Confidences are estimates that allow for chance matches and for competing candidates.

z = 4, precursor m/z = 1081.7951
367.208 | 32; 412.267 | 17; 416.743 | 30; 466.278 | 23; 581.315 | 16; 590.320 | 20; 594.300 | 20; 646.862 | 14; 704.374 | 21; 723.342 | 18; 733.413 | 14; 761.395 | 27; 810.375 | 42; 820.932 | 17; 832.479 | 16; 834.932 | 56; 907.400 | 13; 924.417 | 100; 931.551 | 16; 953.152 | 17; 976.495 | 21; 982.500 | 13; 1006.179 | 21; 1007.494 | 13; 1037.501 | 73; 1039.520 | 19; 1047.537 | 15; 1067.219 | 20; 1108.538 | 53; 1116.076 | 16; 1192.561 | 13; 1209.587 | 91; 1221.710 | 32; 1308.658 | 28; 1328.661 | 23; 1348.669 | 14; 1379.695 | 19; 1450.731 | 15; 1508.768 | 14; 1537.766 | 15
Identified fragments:
594.300	y5
723.342	y6 +E
810.375	y7 +S
924.417	y8 +N
1037.501	y9 +L
1108.538	y10 +A
1209.587	y11 +T
1308.658	y12 +V
1379.695	y13 +A
1450.731	y14 +A
1537.766	y15 +S
1328.661	y25^2+
412.267	b4
733.413	b7 +PSH
367.208	b7^2+
832.479	b8 +V
416.743	b8^2+
931.551	b9 +V
466.278	b9^2+
590.320	b11^2+ +TM(+15.99)
646.862	b12^2+ +L
704.374	b13^2+ +D
761.395	b14^2+ +N
834.932	b15^2+ +F
1047.537	b19^2+
1116.076	b20^2+ +H
982.500	b27^3+
1508.768	b28^2+ +A
1006.179	b28^3+
907.400	y8-17
1192.561	y11-17
581.315	b11-18^2+
Call: RAALPSHVVTM(+15.99)LDNFPTNLHPMSQLSAAVTALNSESNFAR
ID confidence: 99%
Other candidates: n/a
Modifications: oxidation on M11 | Formula: C187H299N55O59S2 | Monoisotopic mass: 4323.1529 Da | Bonds covered: 22 of 39 | Source protein: Citrate synthase, mitochondrial (CS, O75390) | Residues: 144-183

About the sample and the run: Taxon: Homo sapiens. Digest: trypsin. Fragment ions were generated by HCD.